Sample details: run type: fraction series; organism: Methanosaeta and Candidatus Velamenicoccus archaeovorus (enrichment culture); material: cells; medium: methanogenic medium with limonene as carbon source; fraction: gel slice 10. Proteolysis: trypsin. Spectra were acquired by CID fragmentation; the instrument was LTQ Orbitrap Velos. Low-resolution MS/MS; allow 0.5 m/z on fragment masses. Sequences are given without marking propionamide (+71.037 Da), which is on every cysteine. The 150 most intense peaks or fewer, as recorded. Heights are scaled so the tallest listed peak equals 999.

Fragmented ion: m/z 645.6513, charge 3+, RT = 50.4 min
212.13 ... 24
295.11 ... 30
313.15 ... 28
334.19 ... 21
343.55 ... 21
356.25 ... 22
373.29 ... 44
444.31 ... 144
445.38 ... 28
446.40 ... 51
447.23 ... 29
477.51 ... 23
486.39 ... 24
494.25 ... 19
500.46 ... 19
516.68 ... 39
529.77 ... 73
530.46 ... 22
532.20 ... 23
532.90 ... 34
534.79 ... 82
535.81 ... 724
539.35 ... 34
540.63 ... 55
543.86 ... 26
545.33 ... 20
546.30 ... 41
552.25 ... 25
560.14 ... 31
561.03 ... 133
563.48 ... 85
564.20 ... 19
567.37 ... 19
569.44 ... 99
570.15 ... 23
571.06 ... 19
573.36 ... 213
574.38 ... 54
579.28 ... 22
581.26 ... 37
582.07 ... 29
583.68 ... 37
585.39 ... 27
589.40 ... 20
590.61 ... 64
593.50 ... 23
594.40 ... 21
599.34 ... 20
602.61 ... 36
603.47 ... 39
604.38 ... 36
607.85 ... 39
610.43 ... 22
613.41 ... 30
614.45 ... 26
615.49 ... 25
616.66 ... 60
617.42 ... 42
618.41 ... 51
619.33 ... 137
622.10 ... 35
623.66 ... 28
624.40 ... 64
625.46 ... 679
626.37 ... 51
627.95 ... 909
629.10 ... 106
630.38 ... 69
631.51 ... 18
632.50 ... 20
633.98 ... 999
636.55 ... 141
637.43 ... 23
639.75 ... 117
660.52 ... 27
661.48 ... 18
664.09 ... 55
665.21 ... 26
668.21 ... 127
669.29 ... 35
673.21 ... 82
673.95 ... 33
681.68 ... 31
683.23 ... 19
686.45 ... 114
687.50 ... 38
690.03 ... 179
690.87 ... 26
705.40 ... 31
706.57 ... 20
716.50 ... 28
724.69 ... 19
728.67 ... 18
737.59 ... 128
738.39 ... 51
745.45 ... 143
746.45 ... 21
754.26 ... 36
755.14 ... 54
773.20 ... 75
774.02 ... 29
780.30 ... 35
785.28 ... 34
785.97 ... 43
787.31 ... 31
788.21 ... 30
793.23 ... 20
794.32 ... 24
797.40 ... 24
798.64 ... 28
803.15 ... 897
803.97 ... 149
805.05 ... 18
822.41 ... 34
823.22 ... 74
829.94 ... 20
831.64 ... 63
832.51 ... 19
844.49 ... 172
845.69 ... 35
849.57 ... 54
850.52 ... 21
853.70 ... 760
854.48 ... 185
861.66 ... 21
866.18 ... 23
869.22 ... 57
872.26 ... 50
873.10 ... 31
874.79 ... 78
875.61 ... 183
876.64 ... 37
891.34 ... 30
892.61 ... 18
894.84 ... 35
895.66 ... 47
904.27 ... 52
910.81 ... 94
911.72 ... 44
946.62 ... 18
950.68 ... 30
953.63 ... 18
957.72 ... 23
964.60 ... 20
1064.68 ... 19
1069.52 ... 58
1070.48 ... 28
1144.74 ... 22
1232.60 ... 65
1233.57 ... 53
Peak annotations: y3+ (373.29) | y4+ (444.31) | y5+ (573.36) | y6+ (686.45) | y7+ (849.57) | y8+ (964.60) | y9++ (561.03) | y11++ (690.03) | y13++ (803.15) | y13+++ (535.81) | y14++ (853.70) | y14+++ (569.44) | y12-H2O++ (745.45) | y14-H2O++ (844.49) | b9-H2O++ (534.79) | b12-H2O++ (737.59) | y10++ or b10++ (625.46) | b11-H2O++ or b11-NH3++ (673.21) | precursor-H2O+++ (639.75) | y4+ isotope (445.38) | y5+ isotope (574.38) | y6+ isotope (687.50) | y7+ isotope (850.52)
Best candidate: QTTPEEERDYLEAVVR
Match probability: 99%
Runners-up: none in contention
Chemical formula: C82H131N23O31
Calculated monoisotopic mass: 1933.9381 Da
Precursor mass error: -3.1 ppm
Bond coverage: 10 of 15
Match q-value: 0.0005
Measured neutral mass: 1933.932 Da